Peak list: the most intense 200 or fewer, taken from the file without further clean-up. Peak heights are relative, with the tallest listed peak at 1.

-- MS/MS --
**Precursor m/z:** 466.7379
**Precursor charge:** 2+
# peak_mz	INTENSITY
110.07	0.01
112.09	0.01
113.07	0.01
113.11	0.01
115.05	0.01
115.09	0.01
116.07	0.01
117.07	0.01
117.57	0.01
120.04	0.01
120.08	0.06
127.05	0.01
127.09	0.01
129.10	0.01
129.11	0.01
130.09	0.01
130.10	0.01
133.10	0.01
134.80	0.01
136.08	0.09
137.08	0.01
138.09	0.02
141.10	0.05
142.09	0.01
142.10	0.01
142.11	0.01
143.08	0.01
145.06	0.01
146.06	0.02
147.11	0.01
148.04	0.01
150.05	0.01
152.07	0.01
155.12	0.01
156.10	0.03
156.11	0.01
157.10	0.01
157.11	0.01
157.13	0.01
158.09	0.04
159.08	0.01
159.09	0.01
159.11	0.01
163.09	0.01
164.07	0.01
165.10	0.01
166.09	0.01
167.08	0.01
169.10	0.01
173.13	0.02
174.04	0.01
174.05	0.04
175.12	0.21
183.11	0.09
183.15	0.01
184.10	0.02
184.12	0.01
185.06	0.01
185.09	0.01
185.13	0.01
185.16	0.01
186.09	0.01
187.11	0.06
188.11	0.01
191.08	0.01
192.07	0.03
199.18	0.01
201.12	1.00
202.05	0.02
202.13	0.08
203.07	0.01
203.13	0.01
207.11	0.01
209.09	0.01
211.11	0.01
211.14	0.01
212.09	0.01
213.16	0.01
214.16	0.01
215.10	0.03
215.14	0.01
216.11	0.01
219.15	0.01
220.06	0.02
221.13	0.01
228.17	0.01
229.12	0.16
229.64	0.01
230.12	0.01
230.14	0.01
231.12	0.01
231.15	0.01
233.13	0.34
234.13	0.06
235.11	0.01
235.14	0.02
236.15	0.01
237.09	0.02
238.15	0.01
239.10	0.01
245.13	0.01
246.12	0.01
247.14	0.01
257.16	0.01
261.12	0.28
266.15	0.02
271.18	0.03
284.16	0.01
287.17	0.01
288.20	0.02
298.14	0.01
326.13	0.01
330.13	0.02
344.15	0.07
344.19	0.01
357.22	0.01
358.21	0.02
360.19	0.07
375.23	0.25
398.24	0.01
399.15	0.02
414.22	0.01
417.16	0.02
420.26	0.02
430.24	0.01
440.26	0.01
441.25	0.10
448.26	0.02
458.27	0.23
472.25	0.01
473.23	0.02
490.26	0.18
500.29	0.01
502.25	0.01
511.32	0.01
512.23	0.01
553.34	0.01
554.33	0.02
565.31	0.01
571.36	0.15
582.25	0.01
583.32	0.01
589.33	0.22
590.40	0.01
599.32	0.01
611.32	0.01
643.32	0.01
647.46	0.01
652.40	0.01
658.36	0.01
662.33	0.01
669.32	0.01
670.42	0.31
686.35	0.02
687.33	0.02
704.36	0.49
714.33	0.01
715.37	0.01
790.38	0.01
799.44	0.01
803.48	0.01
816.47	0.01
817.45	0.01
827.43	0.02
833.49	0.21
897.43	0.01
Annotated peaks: a2 at 201.12 | y6 at 704.36 | y3 at 375.23 | y5 at 589.33 | y1 at 175.12 | y4 at 490.26 | b2 at 229.12 | a2 isotope at 202.13 | b3 at 344.15 | int DV-CO at 187.11 | y1-NH3 at 158.09 | int DV at 215.10 | y2-NH3 at 271.18 | int DVD at 330.13 | y3-NH3 at 358.21 | y6-NH3 at 687.33 | int DVDS at 417.16 | y6-H2O at 686.35 | y2 at 288.20 | b2 isotope at 230.12 | b3-H2O at 326.13 | R-NH3 immonium at 112.09 | y1-H2O at 157.11 | int DS at 203.07 | b2-H2O at 211.11 | y3-H2O at 357.22 | y4-H2O at 472.25 | a2 2nd isotope at 203.13 | int DV-CO isotope at 188.11 | int DV isotope at 216.11 | y7-H2O at 799.44 | int DS-H2O at 185.06 | R immonium at 129.11 | b2 2nd isotope at 231.12 | y1-NH3 isotope at 159.09
Candidate: DLDVDSIR - almost certain, 99%
Mods: none | Elemental formula: C38H65N11O16 | Precursor error: +0.2 ppm | Share of listed intensity explained: 51% | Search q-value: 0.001 | Measured neutral mass: 931.461 Da

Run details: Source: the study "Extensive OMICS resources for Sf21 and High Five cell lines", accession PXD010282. Organisms in this study: Spodoptera frugiperda and Trichoplusia ni. Sample details: strain: Sf21; material: cells; extract: tryptic peptides, high pH reversed-phase prefractionated; method: MaxQuant Andromeda peak list, HCD FTMS. Protein cleavage by trypsin. Fragment peaks have been charge-reduced to 1+ wherever their charge could be determined.